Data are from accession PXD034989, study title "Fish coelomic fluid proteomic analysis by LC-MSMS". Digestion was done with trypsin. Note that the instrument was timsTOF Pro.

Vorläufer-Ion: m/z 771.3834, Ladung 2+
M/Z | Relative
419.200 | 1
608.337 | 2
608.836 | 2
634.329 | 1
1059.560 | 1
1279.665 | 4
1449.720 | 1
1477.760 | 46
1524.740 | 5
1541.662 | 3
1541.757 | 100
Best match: FDRPFMVIVM[+15.9949]DR - very low / FDRPFM[+15.9949]VIVMDR - very low
Labelled peaks, taking the likeliest candidate: b3 = 419.200, y9-64 = 1059.560, y10 = 1279.665, prec = 1541.757